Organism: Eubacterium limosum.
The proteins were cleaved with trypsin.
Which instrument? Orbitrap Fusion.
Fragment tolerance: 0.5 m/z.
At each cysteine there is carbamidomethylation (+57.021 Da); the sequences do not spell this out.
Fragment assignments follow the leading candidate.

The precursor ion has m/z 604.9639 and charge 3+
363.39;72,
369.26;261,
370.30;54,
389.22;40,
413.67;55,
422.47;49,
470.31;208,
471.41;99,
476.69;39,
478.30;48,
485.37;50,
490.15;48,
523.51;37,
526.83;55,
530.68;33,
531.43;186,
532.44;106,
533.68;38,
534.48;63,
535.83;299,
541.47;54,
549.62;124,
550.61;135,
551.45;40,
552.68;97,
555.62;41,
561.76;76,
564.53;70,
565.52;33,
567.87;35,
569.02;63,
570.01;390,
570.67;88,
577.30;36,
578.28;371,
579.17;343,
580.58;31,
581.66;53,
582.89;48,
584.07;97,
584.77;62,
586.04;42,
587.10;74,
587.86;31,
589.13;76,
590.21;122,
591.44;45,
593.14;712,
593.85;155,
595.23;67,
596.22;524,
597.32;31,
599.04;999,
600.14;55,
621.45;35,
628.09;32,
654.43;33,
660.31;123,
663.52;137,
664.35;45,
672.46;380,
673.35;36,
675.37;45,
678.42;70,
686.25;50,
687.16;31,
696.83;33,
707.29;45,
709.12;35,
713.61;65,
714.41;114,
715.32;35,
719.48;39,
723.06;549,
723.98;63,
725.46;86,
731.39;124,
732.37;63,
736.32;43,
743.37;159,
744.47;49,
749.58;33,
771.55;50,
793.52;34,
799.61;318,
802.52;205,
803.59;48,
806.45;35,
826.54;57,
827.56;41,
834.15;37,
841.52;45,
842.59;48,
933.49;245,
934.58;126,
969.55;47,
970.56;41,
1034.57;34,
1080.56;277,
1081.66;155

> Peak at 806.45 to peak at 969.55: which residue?
Between the peaks lies a gap of 163.10, matching tyrosine (Y), for which the residue mass is 163.06.

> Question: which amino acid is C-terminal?
Arginine, R.

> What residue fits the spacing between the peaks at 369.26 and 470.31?
Taking the difference yields 101.05, in agreement with threonine (T), residue mass 101.05.

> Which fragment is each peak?
* 369.26 = y3+
* 470.31 = y4+
* 743.37 = y7+
* 621.45 = b5+
* 806.45 = b7+
* 969.55 = b8+
* 535.83 = b9++
* 672.46 = b12++
* 723.06 = b13++
* 725.46 = y7-H2O+
* 731.39 = b6-H2O+
* 663.52 = b12-H2O++
* 370.30 = y3+ iso1
* 744.47 = y7+ iso1

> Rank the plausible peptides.
KLYESQGYTGSETPPR - firm

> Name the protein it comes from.
serine-type D-Ala-D-Ala carboxypeptidase (B2M23_10220, A0AAC9W3B3), residues 458 to 473.

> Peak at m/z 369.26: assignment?
m/z 369.26 is y3+: the last 3 residues (PPR), charge 1+.

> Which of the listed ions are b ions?
b5, b7, b8, b9, b12 and b13.